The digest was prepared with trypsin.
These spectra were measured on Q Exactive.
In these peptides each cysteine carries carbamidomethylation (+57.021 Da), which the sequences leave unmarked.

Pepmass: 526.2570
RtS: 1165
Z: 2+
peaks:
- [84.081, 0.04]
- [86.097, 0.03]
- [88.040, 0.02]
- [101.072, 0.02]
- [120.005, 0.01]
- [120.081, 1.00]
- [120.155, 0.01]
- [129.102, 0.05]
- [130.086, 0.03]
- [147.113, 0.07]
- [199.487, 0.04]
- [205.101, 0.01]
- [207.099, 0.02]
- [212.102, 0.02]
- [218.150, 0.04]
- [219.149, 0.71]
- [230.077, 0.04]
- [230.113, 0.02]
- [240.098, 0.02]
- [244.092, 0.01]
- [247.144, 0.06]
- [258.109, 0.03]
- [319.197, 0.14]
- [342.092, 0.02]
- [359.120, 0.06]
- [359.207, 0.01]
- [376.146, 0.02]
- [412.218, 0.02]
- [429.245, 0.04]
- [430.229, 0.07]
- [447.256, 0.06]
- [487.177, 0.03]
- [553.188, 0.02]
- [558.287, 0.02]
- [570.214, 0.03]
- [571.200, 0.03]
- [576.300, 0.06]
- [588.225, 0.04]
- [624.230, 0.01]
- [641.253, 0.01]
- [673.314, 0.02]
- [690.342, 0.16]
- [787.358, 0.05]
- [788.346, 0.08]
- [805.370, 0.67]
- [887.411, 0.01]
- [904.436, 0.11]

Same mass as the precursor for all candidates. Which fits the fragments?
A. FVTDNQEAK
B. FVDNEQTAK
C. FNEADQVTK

Candidate B, FVDNEQTAK. Matched b and y fragment ions: 5 for A, 9 for B and 2 for C.

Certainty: very high
Fragment ions: 147.11 y1, 218.15 y2, 319.20 y3, 447.26 y4, 576.30 y5, 690.34 y6, 805.37 y7, 904.44 y8, 247.14 b2, 129.10 y1-18, 130.09 y1-17, 429.25 y4-18, 430.23 y4-17, 558.29 y5-18, 673.31 y6-17, 787.36 y7-18, 788.35 y7-17, 887.41 y8-17, 588.23 b5-17, 219.15 a2, 212.10 internal QT-18, 230.08 internal DN, 230.11 internal QT, 240.10 internal EQ-18, 244.09 internal NE, 258.11 internal EQ, 359.12 internal DNE, 487.18 internal DNEQ, 84.08 imm(K-17), 88.04 imm(D), 101.07 imm(Q), 120.08 imm(F)